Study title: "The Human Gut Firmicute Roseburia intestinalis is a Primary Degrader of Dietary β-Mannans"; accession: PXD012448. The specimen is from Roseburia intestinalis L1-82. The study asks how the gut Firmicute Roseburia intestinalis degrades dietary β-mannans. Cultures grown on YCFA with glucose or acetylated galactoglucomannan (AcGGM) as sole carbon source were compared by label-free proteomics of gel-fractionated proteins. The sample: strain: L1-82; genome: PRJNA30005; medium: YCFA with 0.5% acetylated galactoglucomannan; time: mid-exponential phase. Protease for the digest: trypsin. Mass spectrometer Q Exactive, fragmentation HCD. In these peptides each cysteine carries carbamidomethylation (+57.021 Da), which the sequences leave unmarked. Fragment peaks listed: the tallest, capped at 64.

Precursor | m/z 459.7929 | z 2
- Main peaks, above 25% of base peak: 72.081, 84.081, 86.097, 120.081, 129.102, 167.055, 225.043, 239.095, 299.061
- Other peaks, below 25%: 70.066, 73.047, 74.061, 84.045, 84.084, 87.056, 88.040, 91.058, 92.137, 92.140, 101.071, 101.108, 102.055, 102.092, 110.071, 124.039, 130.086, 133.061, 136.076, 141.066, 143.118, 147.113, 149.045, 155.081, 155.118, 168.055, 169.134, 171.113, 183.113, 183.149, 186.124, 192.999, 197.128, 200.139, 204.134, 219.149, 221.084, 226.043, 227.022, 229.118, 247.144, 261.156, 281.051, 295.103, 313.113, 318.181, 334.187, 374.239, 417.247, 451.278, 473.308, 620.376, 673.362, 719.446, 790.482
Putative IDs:
* KAVFVLGGK (99%)
Molecular formula: C44H75N11O10; Error: +1.5 ppm; Explained intensity: 53%; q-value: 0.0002; Protein's organism: Roseburia intestinalis; Stretches of unproven order: none
Fragment assignments: y1 at 147.113 | y2 at 204.134 | y3 at 261.156 | y4 at 374.239 | y5 at 473.308 | y6 at 620.376 | y7 at 719.446 | y8 at 790.482 | b2 at 200.139 | y1-H2O at 129.102 | y1-NH3 at 130.086 | y2-H2O at 186.124 | b2-NH3 at 183.113 | a1 at 101.108 | parent-NH3++ at 451.278 | AVF internal at 318.181 | AVFV internal at 417.247 | Imm-V at 72.081 | Imm-K-NH3 at 84.081 | Imm-L/I at 86.097 | Imm-F at 120.081